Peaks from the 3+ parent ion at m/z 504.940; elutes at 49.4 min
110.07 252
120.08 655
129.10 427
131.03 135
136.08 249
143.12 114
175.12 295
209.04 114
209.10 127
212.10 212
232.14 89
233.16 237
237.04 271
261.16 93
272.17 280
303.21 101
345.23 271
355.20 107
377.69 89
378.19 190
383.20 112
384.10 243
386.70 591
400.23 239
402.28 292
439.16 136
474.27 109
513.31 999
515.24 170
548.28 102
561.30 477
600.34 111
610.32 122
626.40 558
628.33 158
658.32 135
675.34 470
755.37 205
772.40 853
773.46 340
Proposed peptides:
- LDQTGILPNSEIGR - 0.99
Mods: none; Calculated mass: 1511.7944 Da; Share of listed intensity explained: 40%; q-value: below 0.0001; Observed mass: 1511.798 Da; Order not shown by the fragments: L1-G5
What each peak is: y7 (772.40), y7++ (386.70), y5 (561.30), y6 (675.34), y1 (175.12), y3 (345.23), y7-NH3 (755.37), y7-NH3++ (378.19), b5 (515.24), b6 (628.33), y6-NH3 (658.32), b6-H2O (610.32), a6 (600.34), y4 (474.27), y7-H2O++ (377.69), y2 (232.14)

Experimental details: The sample derives from Maribacter sp. MAR_2009_72. Sample details: strain: MAR_2009_72 (DSM 29384); material: cells; medium: HaHa_100V with 0.3 g/L casamino acids; treatment: galactose; dose: 2 g/L; time: harvest at OD600 0.25. Digest: trypsin. Measured on Q Exactive HF (HCD).